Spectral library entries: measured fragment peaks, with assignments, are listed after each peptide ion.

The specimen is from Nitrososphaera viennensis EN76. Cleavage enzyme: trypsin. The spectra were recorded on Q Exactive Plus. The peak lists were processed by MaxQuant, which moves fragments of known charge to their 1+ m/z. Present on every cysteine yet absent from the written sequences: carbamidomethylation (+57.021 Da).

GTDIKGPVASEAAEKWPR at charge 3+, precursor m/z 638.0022
136.076	87	?
141.065	13	b2-H2O
155.081	10	int GP
169.133	14	?
175.119	17	y1
208.032	8	?
211.526	12	?
222.943	24	?
229.275	7	?
249.160	77	?
255.147	7	y2-NH3
256.093	42	b3-H2O
272.172	47	y2
274.103	53	b3
277.154	22	?
288.119	14	int ASE
299.203	7	?
359.192	22	?
458.251	22	y3
586.348	12	y4
715.389	25	y5
748.336	24	?
763.411	10	y14^2
763.898	10	?
786.423	45	y6
835.377	76	?
857.466	33	y7
986.512	9	y8
998.440	100	?
1073.541	15	y9
1126.575	15	b12
1144.577	47	y10
1397.718	60	y13
Confidence: almost certain, 99%

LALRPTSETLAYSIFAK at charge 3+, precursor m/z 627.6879
130.086	7	y1-NH3
136.076	29	imm(Y)
139.852	1	?
147.113	17	y1
155.117	1	?
157.134	32	a2
169.134	1	?
171.113	3	int PT-CO
173.129	4	?
184.614	1	?
185.129	28	b2
187.144	17	int TL-CO
191.117	1	int FA-CO
199.107	1	int PT
199.181	2	?
200.140	3	y2-H2O
201.124	10	y2-NH3
207.113	7	int AY-CO
211.143	1	?
213.086	1	?
215.139	4	int TL
218.150	24	y2
219.113	2	int FA
223.111	1	?
229.118	2	?
233.165	2	?
235.109	6	int AY
251.102	3	int YS
258.144	2	?
276.102	3	?
280.164	2	?
304.130	7	int AYS-H2O
318.145	1	?
322.139	6	int AYS
346.176	9	int YSI-H2O
348.192	7	y3-NH3
364.188	2	int YSI
365.219	43	y3
390.212	1	?
401.219	3	?
417.213	10	?
419.228	6	int SIFA
435.243	1	?
439.165	4	?
451.200	1	?
454.313	8	b4
478.300	13	y4
485.271	11	b9^2
516.310	2	?
518.813	6	?
554.300	1	?
564.284	3	?
565.334	43	y5
567.225	11	?
582.295	1	?
624.417	2	a6
631.339	3	?
652.414	3	b6
654.321	2	?
656.370	2	?
680.305	2	?
684.365	5	?
721.428	1	b7-H2O
728.398	78	y6
737.394	2	?
739.448	6	b7
746.367	9	?
755.403	4	?
767.406	10	?
785.416	2	?
799.435	100	y7
838.444	7	?
840.488	11	?
859.452	2	?
868.489	54	b8
884.484	2	y16^2
912.520	18	y8
925.512	12	?
926.529	2	?
941.538	9	a9
951.525	67	b9-H2O
969.539	81	b9
974.494	3	?
1013.567	7	y9
1054.636	3	?
1082.618	14	b10
1101.815	1	?
1125.649	2	?
1153.659	10	b11
1385.764	1	?
1696.925	6	y15
Confidence: almost certain, 99%